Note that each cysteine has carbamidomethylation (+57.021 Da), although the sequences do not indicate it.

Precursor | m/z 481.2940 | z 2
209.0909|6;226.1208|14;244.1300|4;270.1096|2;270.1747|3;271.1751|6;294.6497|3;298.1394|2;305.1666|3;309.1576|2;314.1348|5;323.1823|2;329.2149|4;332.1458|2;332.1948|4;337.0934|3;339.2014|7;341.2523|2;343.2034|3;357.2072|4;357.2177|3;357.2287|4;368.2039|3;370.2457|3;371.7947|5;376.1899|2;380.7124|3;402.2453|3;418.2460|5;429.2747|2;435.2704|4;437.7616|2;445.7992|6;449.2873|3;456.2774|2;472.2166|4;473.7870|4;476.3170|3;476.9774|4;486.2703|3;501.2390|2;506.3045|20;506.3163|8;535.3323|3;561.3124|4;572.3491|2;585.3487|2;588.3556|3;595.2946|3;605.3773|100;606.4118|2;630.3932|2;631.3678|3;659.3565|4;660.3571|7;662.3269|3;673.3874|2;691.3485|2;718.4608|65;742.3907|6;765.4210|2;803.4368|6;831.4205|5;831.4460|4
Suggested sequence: DKIVAFLR, probability 0.99
PTMs: none | Backbone bonds with an ion: 4 of 7 | Taxon: Caulobacter vibrioides | Precursor neutral mass: 960.573 Da | Order taken from the database: D1-K2, F6-R8
Ion assignments:
209.0909|6 (none);226.1208|14 (b_2-H2O);244.1300|4 (b_2);270.1096|2 (none);270.1747|3 (none);271.1751|6 (y_2-NH3);294.6497|3 (none);298.1394|2 (none);305.1666|3 (none);309.1576|2 (none);314.1348|5 (none);323.1823|2 (none);329.2149|4 (a_3);332.1458|2 (none);332.1948|4 (int AFL);337.0934|3 (none);339.2014|7 (b_3-H2O);341.2523|2 (int KIV);343.2034|3 (none);357.2072|4 (none);357.2177|3 (b_3);357.2287|4 (none);368.2039|3 (none);370.2457|3 (none);371.7947|5 (none);376.1899|2 (none);380.7124|3 (none);402.2453|3 (none);418.2460|5 (y_3-NH3);429.2747|2 (none);435.2704|4 (y_3);437.7616|2 (none);445.7992|6 (none);449.2873|3 (none);456.2774|2 (b_4);472.2166|4 (none);473.7870|4 (none);476.3170|3 (none);476.9774|4 (none);486.2703|3 (none);501.2390|2 (none);506.3045|20 (y_4);506.3163|8 (none);535.3323|3 (none);561.3124|4 (none);572.3491|2 (none);585.3487|2 (none);588.3556|3 (y_5-NH3);595.2946|3 (none);605.3773|100 (y_5);606.4118|2 (none);630.3932|2 (none);631.3678|3 (none);659.3565|4 (none);660.3571|7 (none);662.3269|3 (none);673.3874|2 (none);691.3485|2 (none);718.4608|65 (y_6);742.3907|6 (none);765.4210|2 (none);803.4368|6 (none);831.4205|5 (none);831.4460|4 (none)

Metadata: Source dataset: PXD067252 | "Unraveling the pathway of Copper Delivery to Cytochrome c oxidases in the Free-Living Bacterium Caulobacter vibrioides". This sample is of Caulobacter vibrioides NA1000 origin. Conditions of this sample: strain: NA1000; material: whole cells. The digest was prepared with trypsin. For these measurements the instrument was timsTOF Pro.